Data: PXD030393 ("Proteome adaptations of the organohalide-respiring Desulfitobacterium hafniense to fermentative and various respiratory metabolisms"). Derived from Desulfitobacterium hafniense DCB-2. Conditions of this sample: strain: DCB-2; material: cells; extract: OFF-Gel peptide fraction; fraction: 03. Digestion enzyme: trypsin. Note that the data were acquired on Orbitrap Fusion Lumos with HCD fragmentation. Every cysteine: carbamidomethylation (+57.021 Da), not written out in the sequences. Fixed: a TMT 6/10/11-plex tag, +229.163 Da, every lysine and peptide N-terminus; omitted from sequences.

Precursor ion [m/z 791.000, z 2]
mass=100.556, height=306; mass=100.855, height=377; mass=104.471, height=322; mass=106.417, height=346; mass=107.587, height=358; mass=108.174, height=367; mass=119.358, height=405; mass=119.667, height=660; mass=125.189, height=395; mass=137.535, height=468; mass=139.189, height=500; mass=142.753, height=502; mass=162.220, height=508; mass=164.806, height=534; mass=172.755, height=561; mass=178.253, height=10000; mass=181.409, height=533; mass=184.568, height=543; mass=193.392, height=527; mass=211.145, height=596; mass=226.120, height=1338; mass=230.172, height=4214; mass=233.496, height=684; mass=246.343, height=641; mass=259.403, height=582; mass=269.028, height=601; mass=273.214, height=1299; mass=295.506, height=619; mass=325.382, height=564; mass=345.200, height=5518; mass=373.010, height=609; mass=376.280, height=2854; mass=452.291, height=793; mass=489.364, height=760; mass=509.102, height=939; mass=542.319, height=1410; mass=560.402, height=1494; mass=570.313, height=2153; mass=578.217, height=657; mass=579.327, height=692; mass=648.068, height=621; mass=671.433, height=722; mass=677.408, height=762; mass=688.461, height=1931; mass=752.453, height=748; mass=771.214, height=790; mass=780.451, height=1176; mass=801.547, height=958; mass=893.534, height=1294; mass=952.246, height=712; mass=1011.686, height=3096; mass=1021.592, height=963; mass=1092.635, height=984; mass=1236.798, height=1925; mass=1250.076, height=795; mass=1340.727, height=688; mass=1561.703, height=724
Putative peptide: DPQPLIQAIK
Reliability: 99%
Next best: n/a
PTMs: only the fixed ones; Chemical formula: C67[13C]8H127N15[15N]2O19; Theoretical neutral mass: 1579.9703 Da; Cleavages seen: 7 of 9; Protein: uroporphyrinogen-III C-methyltransferase (Dhaf_3353, B8G2M1); Protein positions: 293-302; Observed mass: 1579.985 Da; Order not shown by the fragments: P2-Q3, P4-L5
Ions assigned: 376.280 y1 +K; 489.364 y2 +I; 560.402 y3 +A; 688.461 y4 +Q; 801.547 y5 +I; 1011.686 y7 +PL; 1236.798 y9 +PQ; 345.200 b1 +D; 570.313 b3 +PQ; 780.451 b5 +PL; 893.534 b6 +I; 1021.592 b7 +Q; 1092.635 b8 +A; 671.433 y4-17; 542.319 a3; 752.453 a5; 211.145 int. PL; 226.120 int. PQ; 452.291 int. QPLI; 677.408 int. PQPLIQ; 230.172 tag ion